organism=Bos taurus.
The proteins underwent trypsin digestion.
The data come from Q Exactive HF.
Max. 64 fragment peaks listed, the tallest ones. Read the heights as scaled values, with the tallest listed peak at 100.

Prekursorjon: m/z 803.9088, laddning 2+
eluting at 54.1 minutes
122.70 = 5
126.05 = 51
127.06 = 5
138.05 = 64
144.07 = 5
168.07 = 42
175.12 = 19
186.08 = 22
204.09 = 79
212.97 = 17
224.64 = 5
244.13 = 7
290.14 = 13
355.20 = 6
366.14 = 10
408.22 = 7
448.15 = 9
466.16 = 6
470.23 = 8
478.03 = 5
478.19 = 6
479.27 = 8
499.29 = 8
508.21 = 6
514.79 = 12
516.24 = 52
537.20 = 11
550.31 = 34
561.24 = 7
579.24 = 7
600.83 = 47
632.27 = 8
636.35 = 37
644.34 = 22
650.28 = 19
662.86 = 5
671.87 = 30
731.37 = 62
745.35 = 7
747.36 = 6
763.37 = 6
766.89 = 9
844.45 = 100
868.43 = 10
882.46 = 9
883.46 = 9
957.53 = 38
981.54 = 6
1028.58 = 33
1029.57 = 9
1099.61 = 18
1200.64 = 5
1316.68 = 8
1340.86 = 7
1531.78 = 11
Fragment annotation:
y1 175.12
y2 290.14
y4 516.24
y5 644.34
y6 731.37
y7 844.45
y8 957.53
y8++ 479.27
y9 1028.58
y9++ 514.79
y10 1099.61
y10++ 550.31
y11 1200.64
y11++ 600.83
y12++ 636.35
y13++ 671.87
y14++ 747.36
b5 508.21
b6 579.24
b7 650.28
y13-H2O++ 662.86
b6-H2O 561.24
b7-H2O 632.27
b8-H2O 745.35
int(AAT) 244.13
Top hit: LC(triox)AATAAILSKPEDR, good, 90%
Mods: trioxidation on C2
Chemical formula: C66H115N19O25S
Calculated monoisotopic mass: 1605.8032 Da
Explained intensity: 57%
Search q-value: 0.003
Residues the ladder does not order: P12-E13